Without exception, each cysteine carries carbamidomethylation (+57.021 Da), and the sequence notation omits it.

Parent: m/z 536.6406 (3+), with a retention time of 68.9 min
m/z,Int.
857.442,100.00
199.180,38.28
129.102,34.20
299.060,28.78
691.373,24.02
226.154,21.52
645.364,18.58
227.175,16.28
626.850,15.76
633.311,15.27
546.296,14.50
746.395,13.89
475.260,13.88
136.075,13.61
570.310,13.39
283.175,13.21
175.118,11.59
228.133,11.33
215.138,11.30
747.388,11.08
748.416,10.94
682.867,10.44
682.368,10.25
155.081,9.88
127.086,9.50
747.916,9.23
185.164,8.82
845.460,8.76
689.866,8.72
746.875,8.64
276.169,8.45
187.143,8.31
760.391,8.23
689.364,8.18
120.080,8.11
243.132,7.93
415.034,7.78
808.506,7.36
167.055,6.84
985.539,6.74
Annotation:
  175.118 y1
  276.169 y2
  475.260 y4
  546.296 y5
  645.364 y6
  760.391 y7
  857.442 y8
  985.539 y9
  570.310 y11²⁺
  626.850 y12²⁺
  691.373 y13²⁺
  747.916 y14²⁺
  227.175 b2
  682.368 y13-H2O²⁺
  199.180 a2
  127.086 int. GP-CO
  155.081 int. GP
  215.138 int. LE-CO
  226.154 int. PK
  243.132 int. LE
  283.175 int. GPK
  682.867 y13-H2O²⁺ 13C
  748.416 y14²⁺ 13C
Candidate: LLELGPKPDVAAQTR
Estimated confidence: confident
Mods: none
Molecular formula: C71H122N20O22
Calculated monoisotopic mass: 1606.9043 Da
Precursor error: -2.7 ppm
Backbone bonds with an ion: 12 of 14
Order taken from the database: G5-P6, A12-Q13

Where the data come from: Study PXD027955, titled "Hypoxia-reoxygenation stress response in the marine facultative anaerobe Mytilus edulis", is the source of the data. The sample material stems from Mytilus edulis. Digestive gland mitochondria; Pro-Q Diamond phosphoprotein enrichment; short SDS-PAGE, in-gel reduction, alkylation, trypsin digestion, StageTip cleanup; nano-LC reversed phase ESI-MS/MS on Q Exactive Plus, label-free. The sample: material: digestive gland mitochondria; extract: phosphoprotein enrichment; treatment: normoxic control. Proteolytic enzyme: trypsin.